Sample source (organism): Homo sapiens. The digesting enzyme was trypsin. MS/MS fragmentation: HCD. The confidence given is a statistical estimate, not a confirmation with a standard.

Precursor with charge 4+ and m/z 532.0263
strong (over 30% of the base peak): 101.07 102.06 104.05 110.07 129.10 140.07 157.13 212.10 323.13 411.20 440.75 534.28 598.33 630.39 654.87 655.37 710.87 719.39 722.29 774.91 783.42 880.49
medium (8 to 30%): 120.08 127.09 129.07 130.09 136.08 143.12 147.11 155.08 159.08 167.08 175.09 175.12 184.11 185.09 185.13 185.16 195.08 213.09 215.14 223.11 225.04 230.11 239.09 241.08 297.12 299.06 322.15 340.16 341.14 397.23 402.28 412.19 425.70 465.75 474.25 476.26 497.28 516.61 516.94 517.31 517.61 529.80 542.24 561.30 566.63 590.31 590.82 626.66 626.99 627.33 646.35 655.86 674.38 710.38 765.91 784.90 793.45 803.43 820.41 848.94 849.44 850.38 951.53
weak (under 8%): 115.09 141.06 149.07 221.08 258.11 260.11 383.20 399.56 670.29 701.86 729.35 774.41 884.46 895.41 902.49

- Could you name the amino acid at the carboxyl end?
  K (lysine).

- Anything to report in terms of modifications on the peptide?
  No modifications to list.

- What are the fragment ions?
  - 101.07: a1
- 102.06: imm(E)
- 104.05: imm(M)
- 110.07: imm(H)
- 129.10: y1-H2O
- 130.09: y1-NH3
- 147.11: y1
- 212.10: b2-H2O
- 213.09: b2-NH3
- 230.11: b2
- 340.16: b3-H2O
- 341.14: b3-NH3
- 411.20: b4-H2O
- 529.80: y8++
- 542.24: b5-H2O
- 561.30: y4
- 598.33: y9++
- 646.35: y10-NH3++
- 654.87: y10++
- 655.37: y10++ M+1
- 670.29: b6-H2O
- 674.38: y5
- 710.38: y11-H2O++
- 719.39: y11++
- 774.41: y12-H2O++
- 774.91: y12-NH3++
- 783.42: y12++
- 803.43: y6
- 848.94: y13++
- 849.44: y13++ M+1
- 884.46: y14++
- 902.49: y7

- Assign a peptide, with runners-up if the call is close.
  QTQAMQELHRVELEREK
Confidence: 99%